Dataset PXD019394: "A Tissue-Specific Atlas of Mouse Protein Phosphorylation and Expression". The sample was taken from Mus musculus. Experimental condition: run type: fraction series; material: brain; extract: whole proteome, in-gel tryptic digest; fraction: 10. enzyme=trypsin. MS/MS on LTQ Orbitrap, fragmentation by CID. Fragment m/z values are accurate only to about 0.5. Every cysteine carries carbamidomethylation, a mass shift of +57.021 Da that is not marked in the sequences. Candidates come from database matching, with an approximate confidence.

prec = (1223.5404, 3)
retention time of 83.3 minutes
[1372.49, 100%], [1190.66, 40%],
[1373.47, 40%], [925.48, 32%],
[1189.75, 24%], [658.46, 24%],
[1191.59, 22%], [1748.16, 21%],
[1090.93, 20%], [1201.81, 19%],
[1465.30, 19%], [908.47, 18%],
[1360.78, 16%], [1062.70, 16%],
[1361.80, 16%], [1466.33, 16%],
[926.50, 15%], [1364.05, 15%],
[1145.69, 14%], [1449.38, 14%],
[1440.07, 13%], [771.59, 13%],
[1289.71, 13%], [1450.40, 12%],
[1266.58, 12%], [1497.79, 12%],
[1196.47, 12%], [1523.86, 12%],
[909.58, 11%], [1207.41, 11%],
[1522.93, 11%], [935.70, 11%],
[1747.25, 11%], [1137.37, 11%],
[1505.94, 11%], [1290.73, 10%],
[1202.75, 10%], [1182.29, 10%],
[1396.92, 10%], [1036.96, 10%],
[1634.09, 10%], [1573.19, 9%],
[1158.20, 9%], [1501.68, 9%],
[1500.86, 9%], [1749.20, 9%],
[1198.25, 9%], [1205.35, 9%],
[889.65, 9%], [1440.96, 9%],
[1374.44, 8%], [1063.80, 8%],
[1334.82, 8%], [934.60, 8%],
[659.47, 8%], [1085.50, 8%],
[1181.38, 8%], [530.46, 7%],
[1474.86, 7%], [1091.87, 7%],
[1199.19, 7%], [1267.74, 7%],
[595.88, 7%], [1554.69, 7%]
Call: AQDFYNWPDESFDEM[+15.9949]DSTLAVQQYIQQNIR picked at isotope +1 (30%); or AQDFYNWPDESFDEM[+15.9949]DSTLAVQ[+0.9840]QYIQQNIR (25%); or AQDFYN[+0.9840]WPDESFDEM[+15.9949]DSTLAVQQYIQQNIR (15%); or AQDFYNWPDESFDEM[+15.9949]DSTLAVQQ[+0.9840]YIQQNIR (5%)
Measured neutral mass: 3667.599 Da (M+1 peak)
Peak labels under the best match: 530.46 y4, 658.46 y5, 771.59 y6, 934.60 y7, 1062.70 y8, 1190.66 y9, 595.88 y9 2+, 1289.71 y10, 1360.78 y11, 1158.20 y19 2+, 1201.81 y20 2+, 1372.49 y23 2+, 1465.30 y24 2+, 925.48 b7, 1266.58 b10, 1449.38 b24 2+, 1505.94 b25 2+, 1634.09 b27 2+, 1747.25 b29 2+, 908.47 b7-NH3, 1145.69 b19-H2O 2+, 659.47 y5 isotope, 909.58 b7-NH3 isotope, 926.50 b7 isotope, 1063.80 y8 isotope, 1191.59 y9 isotope, 1267.74 b10 isotope, 1290.73 y10 isotope, 1361.80 y11 isotope